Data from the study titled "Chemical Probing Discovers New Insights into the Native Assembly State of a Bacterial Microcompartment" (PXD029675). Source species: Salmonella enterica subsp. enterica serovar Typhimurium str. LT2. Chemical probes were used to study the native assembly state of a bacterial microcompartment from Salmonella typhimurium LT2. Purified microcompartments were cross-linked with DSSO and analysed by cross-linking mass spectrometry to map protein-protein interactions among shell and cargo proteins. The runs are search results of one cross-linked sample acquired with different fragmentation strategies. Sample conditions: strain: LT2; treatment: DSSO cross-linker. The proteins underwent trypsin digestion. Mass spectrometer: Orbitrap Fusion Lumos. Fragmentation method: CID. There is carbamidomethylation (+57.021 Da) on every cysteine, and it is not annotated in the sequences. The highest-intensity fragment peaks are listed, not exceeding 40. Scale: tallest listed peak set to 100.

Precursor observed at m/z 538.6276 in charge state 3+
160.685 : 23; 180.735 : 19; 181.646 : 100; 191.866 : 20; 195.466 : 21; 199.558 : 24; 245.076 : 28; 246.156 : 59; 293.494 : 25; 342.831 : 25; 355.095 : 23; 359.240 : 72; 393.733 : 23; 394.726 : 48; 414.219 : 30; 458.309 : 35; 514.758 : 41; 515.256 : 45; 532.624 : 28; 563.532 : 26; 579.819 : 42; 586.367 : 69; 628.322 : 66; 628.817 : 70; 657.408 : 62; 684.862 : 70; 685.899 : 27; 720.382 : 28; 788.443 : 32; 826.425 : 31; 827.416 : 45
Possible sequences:
1) NELVEQIMAQVIAR: 0.99
Modifications: none; Chemical formula: C69H120N20O22S; Calculated mass: 1612.8607 Da; Mass error: +0.2 ppm; Intensity explained: 40%; Bond coverage: 8 of 13; Peptide ends: one end was not made by the enzyme; Residues the ladder does not order: N1-E2, L3-V4, E5-I7, A13-R14
Peak assignments:
160.685 : 23 (unassigned); 180.735 : 19 (unassigned); 181.646 : 100 (unassigned); 191.866 : 20 (unassigned); 195.466 : 21 (unassigned); 199.558 : 24 (unassigned); 245.076 : 28 (unassigned); 246.156 : 59 (y2); 293.494 : 25 (unassigned); 342.831 : 25 (unassigned); 355.095 : 23 (unassigned); 359.240 : 72 (y3); 393.733 : 23 (unassigned); 394.726 : 48 (y7^2); 414.219 : 30 (unassigned); 458.309 : 35 (y4); 514.758 : 41 (unassigned); 515.256 : 45 (unassigned); 532.624 : 28 (parent-H2O^3); 563.532 : 26 (unassigned); 579.819 : 42 (y10^2); 586.367 : 69 (y5); 628.322 : 66 (unassigned); 628.817 : 70 (unassigned); 657.408 : 62 (y6); 684.862 : 70 (unassigned); 685.899 : 27 (y12^2); 720.382 : 28 (unassigned); 788.443 : 32 (y7); 826.425 : 31 (b7); 827.416 : 45 (unassigned)